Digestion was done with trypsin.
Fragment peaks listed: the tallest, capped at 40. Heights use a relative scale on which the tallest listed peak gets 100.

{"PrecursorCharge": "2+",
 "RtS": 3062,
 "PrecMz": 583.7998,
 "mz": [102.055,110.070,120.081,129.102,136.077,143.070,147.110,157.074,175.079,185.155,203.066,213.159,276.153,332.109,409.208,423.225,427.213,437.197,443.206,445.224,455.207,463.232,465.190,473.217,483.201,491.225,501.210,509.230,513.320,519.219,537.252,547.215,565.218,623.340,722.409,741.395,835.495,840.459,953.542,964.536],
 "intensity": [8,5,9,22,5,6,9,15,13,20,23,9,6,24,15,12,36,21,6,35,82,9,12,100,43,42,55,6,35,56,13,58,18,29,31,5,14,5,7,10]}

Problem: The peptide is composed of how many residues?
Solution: Residue count: 10.

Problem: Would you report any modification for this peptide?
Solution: The answer is no.

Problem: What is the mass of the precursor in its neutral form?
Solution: Taking the proton mass 1.00728 off the m/z and then multiplying by 2 gives 1165.585 Da.

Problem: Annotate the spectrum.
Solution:
m/z 722.41: y6
m/z 623.34: y5
m/z 332.11: b3
m/z 203.07: b2
m/z 129.10: y1-H2O
m/z 835.50: y7
m/z 423.23: y3
m/z 964.54: y8
m/z 120.08: imm F
m/z 147.11: y1
m/z 102.06: imm E
m/z 276.15: y2

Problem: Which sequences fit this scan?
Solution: SDELVSLFEK
Certainty: 0.99